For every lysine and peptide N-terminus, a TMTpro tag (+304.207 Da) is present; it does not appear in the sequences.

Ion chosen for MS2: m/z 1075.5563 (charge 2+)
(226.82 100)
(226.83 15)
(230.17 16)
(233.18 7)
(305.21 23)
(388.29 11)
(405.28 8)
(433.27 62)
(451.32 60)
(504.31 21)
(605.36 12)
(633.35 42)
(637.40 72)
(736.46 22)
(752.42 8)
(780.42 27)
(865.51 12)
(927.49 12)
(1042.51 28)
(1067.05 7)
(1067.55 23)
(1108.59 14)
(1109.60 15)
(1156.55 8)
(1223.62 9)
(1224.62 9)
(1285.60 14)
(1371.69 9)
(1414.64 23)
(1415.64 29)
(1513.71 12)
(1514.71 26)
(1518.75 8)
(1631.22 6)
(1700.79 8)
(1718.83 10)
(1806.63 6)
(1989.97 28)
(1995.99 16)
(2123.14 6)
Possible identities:
1. QAEFFDNEEVWK (prob. 99%)
Modified residues: only the fixed ones | Calculated mass: 2149.0977 Da | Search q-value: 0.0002 | From protein: Transglycosylase SLT domain-containing protein (Bd1220, Q6MNM6) | Protein positions: 239-250 | Measured neutral mass: 2149.098 Da
Interpreted peaks:
305.21 → whole tag
405.28 → a(1)
433.27 → b(1)
451.32 → y(1)
504.31 → b(2)
605.36 → a(3)
633.35 → b(3)
637.40 → y(2)
736.46 → y(3)
752.42 → a(4)
780.42 → b(4)
865.51 → y(4)
927.49 → b(5)
1042.51 → b(6)
1067.05 → prec-NH3^2
1108.59 → y(6)
1109.60 → y(6) iso1
1156.55 → b(7)
1223.62 → y(7)
1224.62 → y(7) iso1
1285.60 → b(8)
1414.64 → b(9)
1415.64 → b(9) iso1
1513.71 → b(10)

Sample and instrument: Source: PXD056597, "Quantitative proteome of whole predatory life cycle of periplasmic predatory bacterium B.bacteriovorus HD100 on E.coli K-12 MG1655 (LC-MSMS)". This sample is of Bdellovibrio bacteriovorus HD100 origin. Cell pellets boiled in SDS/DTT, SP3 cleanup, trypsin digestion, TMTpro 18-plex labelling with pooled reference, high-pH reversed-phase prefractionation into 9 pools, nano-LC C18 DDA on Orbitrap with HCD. The sample: strain: HD100 and K-12 MG1655; material: cell pellet; genotype: wild type; medium: Ca/HEPES buffer. Protease used: trypsin. The mass spectrometer was Orbitrap Fusion Lumos.